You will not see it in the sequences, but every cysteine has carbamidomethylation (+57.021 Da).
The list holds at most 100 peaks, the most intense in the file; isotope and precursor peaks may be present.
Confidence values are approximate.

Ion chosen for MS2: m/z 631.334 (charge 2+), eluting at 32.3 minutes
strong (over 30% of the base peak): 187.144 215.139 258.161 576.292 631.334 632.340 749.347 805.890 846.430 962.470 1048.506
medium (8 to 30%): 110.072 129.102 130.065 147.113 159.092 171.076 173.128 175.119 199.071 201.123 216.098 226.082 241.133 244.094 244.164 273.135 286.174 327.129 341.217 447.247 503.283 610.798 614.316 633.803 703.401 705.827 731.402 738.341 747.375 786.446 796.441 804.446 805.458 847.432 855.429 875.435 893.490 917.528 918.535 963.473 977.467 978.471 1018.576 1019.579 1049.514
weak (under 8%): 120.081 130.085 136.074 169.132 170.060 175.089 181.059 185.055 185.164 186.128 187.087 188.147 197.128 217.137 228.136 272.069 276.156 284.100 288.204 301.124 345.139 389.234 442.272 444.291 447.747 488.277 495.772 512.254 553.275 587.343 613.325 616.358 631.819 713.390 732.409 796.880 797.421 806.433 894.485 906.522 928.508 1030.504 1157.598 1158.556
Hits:
  NETLTSLNLEK (0.99)
PTMs: none; Monoisotopic mass: 1260.6561 Da; Bonds covered: 9 of 10; Source protein: Protein FAM162A (FAM162A, Q2NKR7); Protein positions: 131-141
Peaks accounted for: 129.102 (y1-H2O+); 130.085 (y1-NH3+); 147.113 (y1+); 216.098 (a2+); 226.082 (b2-H2O+); 244.094 (b2+); 276.156 (y2+); 327.129 (b3-H2O+); 345.139 (b3+); 389.234 (y3+); 503.283 (y4+); 616.358 (y5+); 631.334 (precursor++); 703.401 (y6+); 786.446 (y7-H2O+); 804.446 (y7+); 855.429 (b8-H2O+); 917.528 (y8+); 918.535 (y8+ iso1); 1018.576 (y9+); 1019.579 (y9+ iso1)

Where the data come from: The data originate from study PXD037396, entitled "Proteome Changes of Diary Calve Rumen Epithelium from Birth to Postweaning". Biological source: Bos taurus. The sample: strain: Holstein; material: rumen epithelium. Protease used: trypsin. The mass spectrometer used was Q Exactive HF, with HCD as the fragmentation method.